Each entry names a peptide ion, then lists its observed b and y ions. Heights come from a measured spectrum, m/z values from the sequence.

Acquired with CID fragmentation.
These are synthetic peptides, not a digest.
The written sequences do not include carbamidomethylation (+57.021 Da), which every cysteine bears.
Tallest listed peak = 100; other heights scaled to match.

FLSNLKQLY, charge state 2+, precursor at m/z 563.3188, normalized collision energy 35
182.081 25 y1
261.160 29 b2
295.165 22 y2
348.192 7 b3
416.240 8 b7^2+
423.224 8 y3
433.243 3 y7^2+
462.235 4 b4
472.782 27 b8^2+
489.785 3 y8^2+
551.319 30 y4
575.319 21 b5
664.403 11 y5
703.414 7 b6
778.446 14 y6
831.472 44 b7
865.478 100 y7
944.556 84 b8
978.562 2 y8

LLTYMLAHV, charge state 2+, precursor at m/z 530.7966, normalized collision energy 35
227.175 34 b2
255.145 9 y2
326.182 9 y3
328.223 12 b3
417.713 12 y7^2+
439.266 16 y4
472.257 53 b8^2+
474.255 9 y8^2+
491.286 6 b4
570.307 16 y5
622.327 6 b5
733.370 22 y6
735.411 6 b6
806.448 6 b7
834.418 100 y7
943.507 6 b8

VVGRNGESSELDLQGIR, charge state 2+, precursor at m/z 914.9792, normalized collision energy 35
345.224 4 y3
412.267 4 b4
473.283 3 y4
526.310 3 b5
583.331 2 b6
586.367 100 y5
622.299 5 b12^2+
678.841 1 b13^2+
701.394 7 y6
709.350 3 y13^2+
712.374 15 b7
771.381 2 b15^2+
787.400 3 y14^2+
799.406 3 b8
814.478 11 y7
815.911 8 y15^2+
865.445 2 y16^2+
886.438 3 b9
943.521 3 y8
1015.480 10 b10
1030.553 5 y9
1117.585 20 y10
1128.564 4 b11
1243.591 88 b12
1246.627 3 y11
1303.649 7 y12
1356.675 4 b13
1417.692 7 y13
1484.734 4 b14
1541.755 2 b15
1654.839 5 b16

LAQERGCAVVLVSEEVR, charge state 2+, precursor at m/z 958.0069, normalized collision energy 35
274.187 18 y2
403.230 15 y3
442.230 8 b4
493.248 3 b9^2+
515.301 5 y9^2+
542.782 10 b10^2+
598.331 26 b5
599.324 15 b11^2+
619.305 41 y5
648.858 5 b12^2+
655.352 18 b6
659.345 3 y12^2+
692.374 8 b13^2+
718.373 33 y6
737.396 100 y13^2+
756.896 8 b14^2+
801.917 15 y14^2+
815.383 13 b7
821.417 8 b15^2+
831.457 49 y7
865.946 15 y15^2+
870.951 13 b16^2+
886.420 28 b8
901.465 38 y16^2+
930.525 85 y8
985.488 31 b9
1029.594 21 y9
1084.557 62 b10
1100.631 28 y10
1197.641 41 b11
1260.662 15 y11
1296.709 67 b12
1317.683 90 y12
1383.741 8 b13
1473.784 3 y13
1512.784 36 b14
1641.827 100 b15
1740.895 31 b16

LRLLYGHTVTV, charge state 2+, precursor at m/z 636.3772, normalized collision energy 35
219.134 10 y2
270.192 3 b2
318.202 1 y3
383.277 1 b3
419.250 3 y4
427.256 18 b7^2+
477.780 97 b8^2+
496.361 19 b4
527.314 62 b9^2+
556.309 23 y5
577.838 100 b10^2+
579.835 4 y10^2+
613.330 12 y6
659.424 19 b5
716.445 11 b6
776.394 5 y7
853.504 27 b7
954.552 11 b8
1002.562 3 y9
1053.620 12 b9

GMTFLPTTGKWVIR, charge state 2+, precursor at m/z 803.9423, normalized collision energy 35
290.117 2 b3
387.271 1 y3
430.261 1 y7^2+
437.185 2 b4
529.311 14 y9^2+
550.269 4 b5
573.351 5 y4
585.853 8 y10^2+
647.322 1 b6
659.388 3 y11^2+
660.344 3 b12^2+
701.446 2 y5
709.911 17 y12^2+
748.370 1 b7
758.467 7 y6
775.432 8 y13^2+
859.515 4 y7
960.562 4 y8
1057.615 100 y9
1170.699 7 y10
1317.768 1 y11
1432.766 2 b13